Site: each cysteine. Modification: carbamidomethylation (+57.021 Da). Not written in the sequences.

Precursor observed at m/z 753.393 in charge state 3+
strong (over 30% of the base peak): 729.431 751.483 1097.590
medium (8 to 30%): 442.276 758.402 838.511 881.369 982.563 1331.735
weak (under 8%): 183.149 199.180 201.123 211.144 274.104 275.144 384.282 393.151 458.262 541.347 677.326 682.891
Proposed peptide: GQDGDLYLVTVDGSSPIVPLGR
Assignment confidence: probable
Modifications: none; Chemical formula: C99H160N26O34; Cleavages seen: 6 of 21; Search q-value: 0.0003; Protein match: Hypothetical secreted protein (CMN_02286, A0AAI8ZJT0); Location: 282-303
Annotated peaks:
442.276  y4
541.347  y5
751.483  y7
838.511  y8
982.563  y10
1097.590  y11
183.149  int PI-CO
201.123  int VT
211.144  int PI

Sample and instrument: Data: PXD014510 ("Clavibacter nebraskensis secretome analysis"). Derived from Clavibacter nebraskensis NCPPB 2581. Secretomes of a highly aggressive and a weakly aggressive Clavibacter nebraskensis strain were compared after growth in host (corn) and non-host (tomato) xylem sap. The design crosses two strains with two xylem sap media, with biological replicates, analysed by bottom-up proteomics. Proteolysis was carried out with trypsin. Spectrometer: Q Exactive.